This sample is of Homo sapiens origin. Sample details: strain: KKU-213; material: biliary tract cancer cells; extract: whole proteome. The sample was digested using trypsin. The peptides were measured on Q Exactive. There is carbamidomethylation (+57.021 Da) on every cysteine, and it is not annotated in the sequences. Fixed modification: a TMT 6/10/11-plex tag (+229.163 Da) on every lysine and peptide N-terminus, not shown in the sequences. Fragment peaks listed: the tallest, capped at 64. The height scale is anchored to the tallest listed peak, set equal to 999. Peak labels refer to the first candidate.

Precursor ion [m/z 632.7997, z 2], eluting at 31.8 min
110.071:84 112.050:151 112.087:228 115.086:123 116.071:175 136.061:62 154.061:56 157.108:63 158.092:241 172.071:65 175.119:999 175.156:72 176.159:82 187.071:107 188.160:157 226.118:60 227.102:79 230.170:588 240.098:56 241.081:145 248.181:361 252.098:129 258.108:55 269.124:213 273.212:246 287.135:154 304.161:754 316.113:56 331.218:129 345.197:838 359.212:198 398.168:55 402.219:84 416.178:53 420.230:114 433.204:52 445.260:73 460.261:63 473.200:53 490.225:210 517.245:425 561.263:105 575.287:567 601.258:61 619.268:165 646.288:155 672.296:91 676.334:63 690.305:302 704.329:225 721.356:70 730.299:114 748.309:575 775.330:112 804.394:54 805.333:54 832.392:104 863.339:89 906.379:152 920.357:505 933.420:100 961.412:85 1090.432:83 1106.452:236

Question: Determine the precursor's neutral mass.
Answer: Taking the proton mass 1.00728 off the m/z and then multiplying by 2 gives 1263.585 Da.

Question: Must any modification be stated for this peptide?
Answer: Yes. The peptide carries the following: deamidation on N3.

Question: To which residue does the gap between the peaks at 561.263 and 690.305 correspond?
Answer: The peaks are 129.042 apart, matching glutamate (E) with residue mass 129.043.

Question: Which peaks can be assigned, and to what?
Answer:
  112.087 immonium R-NH3
  157.108 y1-H2O
  158.092 y1-NH3
  175.119 y1
  230.170 whole tag
  287.135 y2-NH3
  304.161 y2
  331.218 a1
  359.212 b1
  416.178 y3-NH3
  433.204 y3
  460.261 b2
  561.263 y4
  575.287 b3
  672.296 y5-H2O
  676.334 a4
  690.305 y5
  704.329 b4
  804.394 a5
  805.333 y6
  832.392 b5
  906.379 y7

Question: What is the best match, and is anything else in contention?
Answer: ETN(+0.98)EQEER 0.90